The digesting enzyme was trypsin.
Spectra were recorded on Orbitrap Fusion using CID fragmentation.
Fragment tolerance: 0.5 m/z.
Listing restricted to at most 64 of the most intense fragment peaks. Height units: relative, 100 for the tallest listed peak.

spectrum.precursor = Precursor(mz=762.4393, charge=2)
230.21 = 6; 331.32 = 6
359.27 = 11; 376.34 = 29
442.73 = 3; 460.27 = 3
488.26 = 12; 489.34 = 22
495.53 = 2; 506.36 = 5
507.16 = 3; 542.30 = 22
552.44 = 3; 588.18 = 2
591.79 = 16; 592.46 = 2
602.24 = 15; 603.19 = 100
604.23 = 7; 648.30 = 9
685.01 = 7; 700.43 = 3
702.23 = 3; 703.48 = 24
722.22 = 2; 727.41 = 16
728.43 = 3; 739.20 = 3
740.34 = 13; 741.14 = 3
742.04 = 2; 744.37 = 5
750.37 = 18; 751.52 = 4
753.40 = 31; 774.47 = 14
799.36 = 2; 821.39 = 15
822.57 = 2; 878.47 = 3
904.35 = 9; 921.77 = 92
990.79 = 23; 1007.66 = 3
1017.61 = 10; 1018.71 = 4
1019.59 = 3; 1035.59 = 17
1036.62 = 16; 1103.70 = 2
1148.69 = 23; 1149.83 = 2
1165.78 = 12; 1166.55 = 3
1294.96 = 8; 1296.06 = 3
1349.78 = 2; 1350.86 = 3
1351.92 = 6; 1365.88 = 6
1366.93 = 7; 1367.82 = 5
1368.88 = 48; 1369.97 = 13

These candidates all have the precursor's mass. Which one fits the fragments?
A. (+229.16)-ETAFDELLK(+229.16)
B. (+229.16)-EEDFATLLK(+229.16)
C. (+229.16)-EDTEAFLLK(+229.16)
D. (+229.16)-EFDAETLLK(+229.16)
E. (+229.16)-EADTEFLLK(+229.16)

Option: B; peptide: (+229.16)-EEDFATLLK(+229.16). Counting the matched b and y ions gives 8 for A, 15 for B, 7 for C, 11 for D and 8 for E.

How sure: secure
Identified fragments: 331.32 [a1] | 359.27 [b1] | 376.34 [y1] | 460.27 [a2] | 488.26 [b2] | 489.34 [y2] | 602.24 [y3] | 603.19 [b3] | 604.23 [b3 M+1] | 703.48 [y4] | 722.22 [a4] | 750.37 [b4] | 751.52 [b4 M+1] | 753.40 [precursor-H2O++] | 774.47 [y5] | 821.39 [b5] | 822.57 [b5 M+1] | 904.35 [b6-H2O] | 921.77 [y6] | 1017.61 [b7-H2O] | 1035.59 [b7] | 1148.69 [b8] | 1149.83 [b8 M+1] | 1165.78 [y8]